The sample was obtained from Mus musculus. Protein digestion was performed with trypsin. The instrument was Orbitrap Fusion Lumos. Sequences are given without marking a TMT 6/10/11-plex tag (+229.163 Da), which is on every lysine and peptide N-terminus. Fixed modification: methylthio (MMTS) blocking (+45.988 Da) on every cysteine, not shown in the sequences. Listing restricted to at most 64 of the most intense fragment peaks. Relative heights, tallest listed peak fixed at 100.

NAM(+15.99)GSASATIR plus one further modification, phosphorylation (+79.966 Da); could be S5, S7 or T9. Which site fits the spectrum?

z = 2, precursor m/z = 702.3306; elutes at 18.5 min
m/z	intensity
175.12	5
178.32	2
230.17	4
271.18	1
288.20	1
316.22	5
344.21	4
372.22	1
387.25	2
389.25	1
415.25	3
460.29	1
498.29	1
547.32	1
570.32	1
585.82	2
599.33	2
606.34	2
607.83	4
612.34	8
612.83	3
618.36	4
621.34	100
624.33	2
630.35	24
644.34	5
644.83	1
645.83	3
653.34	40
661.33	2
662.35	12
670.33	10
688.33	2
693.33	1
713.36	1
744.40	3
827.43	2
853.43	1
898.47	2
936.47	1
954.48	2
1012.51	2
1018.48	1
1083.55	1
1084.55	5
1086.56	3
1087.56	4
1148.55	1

S5 accounts for y5 at 547.32 and y6 at 618.36, which S7 cannot do. Ion(s) y3 at 389.25, y4 at 460.29 and y6 at 618.36: match for S5, no match for T9. The modified residue is S5: NAM(+15.99)GS(+79.97)ASATIR.

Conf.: 0.99
Assigned peaks:
* 175.12 = y1
* 230.17 = whole tag
* 271.18 = y2-NH3
* 288.20 = y2
* 316.22 = a1
* 344.21 = b1
* 372.22 = y3-NH3
* 387.25 = a2
* 389.25 = y3
* 415.25 = b2
* 460.29 = y4
* 498.29 = b3-CH4SO
* 547.32 = y5
* 618.36 = y6
* 653.34 = p-H3PO4^2+
* 670.33 = p-CH4SO^2+
* 688.33 = b5-H3PO4
* 693.33 = p-H2O^2+
* 744.40 = y8-H3PO4
* 1018.48 = b9-H3PO4